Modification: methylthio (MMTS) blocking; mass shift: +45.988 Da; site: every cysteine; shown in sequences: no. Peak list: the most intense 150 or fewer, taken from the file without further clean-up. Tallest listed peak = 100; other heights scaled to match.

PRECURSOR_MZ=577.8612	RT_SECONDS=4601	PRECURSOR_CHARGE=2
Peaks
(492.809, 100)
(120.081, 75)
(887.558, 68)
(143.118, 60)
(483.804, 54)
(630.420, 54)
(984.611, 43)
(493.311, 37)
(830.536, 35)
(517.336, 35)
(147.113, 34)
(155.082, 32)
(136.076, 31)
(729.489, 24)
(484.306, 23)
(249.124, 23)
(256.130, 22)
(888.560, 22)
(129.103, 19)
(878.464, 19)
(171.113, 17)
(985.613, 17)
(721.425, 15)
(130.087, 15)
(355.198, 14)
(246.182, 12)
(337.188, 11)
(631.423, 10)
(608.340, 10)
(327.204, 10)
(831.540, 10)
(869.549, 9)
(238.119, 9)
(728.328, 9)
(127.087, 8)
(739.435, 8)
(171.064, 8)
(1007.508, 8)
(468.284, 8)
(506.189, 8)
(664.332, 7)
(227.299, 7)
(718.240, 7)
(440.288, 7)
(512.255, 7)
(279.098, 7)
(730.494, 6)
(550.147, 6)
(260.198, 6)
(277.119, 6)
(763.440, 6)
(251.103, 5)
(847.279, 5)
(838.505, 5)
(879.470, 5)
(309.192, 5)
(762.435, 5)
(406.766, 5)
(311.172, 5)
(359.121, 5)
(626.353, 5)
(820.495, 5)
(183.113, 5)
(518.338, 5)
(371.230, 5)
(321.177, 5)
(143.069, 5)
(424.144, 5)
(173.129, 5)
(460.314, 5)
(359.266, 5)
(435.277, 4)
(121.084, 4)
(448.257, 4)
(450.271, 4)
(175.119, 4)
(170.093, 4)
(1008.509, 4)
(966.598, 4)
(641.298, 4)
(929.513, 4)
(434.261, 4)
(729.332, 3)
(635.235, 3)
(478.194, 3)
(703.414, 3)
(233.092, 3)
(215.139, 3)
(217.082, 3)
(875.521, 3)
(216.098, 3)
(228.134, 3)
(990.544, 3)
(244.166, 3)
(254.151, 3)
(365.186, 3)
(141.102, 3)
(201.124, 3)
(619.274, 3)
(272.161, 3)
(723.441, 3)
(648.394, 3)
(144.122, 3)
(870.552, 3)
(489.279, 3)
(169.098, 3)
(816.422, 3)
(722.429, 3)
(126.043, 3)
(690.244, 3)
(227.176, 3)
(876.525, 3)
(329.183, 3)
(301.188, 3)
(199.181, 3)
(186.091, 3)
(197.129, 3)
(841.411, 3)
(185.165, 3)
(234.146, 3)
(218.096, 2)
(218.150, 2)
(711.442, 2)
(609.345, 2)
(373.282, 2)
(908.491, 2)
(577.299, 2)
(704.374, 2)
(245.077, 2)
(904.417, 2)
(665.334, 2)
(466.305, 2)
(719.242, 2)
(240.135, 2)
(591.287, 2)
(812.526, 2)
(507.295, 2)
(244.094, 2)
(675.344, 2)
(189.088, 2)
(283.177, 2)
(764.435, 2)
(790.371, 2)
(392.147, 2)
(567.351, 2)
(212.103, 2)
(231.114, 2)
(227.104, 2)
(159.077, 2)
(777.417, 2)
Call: AVPGTVLGTLVK
Confidence: almost certain, 99%
Mods: none; Elemental formula: C53H95N13O15; Calculated monoisotopic mass: 1153.7071 Da; Precursor mass error: +0.7 ppm; Backbone bonds with an ion: 10 of 11; Precursor neutral mass: 1153.708 Da; Cleavage: one end was not made by the enzyme; Order not shown by the fragments: A1-V2
Ions assigned: 127.087: int(PG-CO) | 129.103: y1-H2O | 130.087: y1-NH3 | 143.118: a2 | 144.122: a2 iso1 | 147.113: y1 | 155.082: int(PG) | 159.077: int(GT) | 171.113: b2 | 173.129: int(TV-CO) | 183.113: int(TV-H2O) | 197.129: int(VP) | 201.124: int(TV) | 215.139: int(TL) | 238.119: int(PGT-H2O) | 246.182: y2 | 254.151: int(VPG) | 256.130: int(PGT) | 272.161: int(LGT) | 355.198: int(VPGT) | 359.266: y3 | 371.230: int(GTVL) | 406.766: y8-H2O++ | 435.277: y9-H2O++ | 460.314: y4 | 468.284: int(PGTVL) | 483.804: y10-H2O++ | 484.306: y10-H2O++ iso1 | 492.809: y10++ | 493.311: y10++ iso1 | 507.295: b6-H2O | 517.336: y5 | 518.338: y5 iso1 | 630.420: y6 | 631.423: y6 iso1 | 729.489: y7 | 730.494: y7 iso1 | 812.526: y8-H2O | 830.536: y8 | 831.540: y8 iso1 | 869.549: y9-H2O | 870.552: y9-H2O iso1 | 887.558: y9 | 888.560: y9 iso1 | 966.598: y10-H2O | 984.611: y10 | 985.613: y10 iso1

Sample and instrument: The biological source of the sample is Arabidopsis thaliana. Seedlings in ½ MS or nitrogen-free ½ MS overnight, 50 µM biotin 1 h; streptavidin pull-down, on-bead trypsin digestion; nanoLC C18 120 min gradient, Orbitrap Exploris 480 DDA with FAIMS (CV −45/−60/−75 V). Sample details: strain: Col-0; material: seedlings, 7-day-old; extract: streptavidin pull-down of biotinylated proteins, on-bead trypsin digest. Protein digestion was performed with trypsin. Fragmentation was carried out by HCD, with Orbitrap Exploris 480 as the instrument.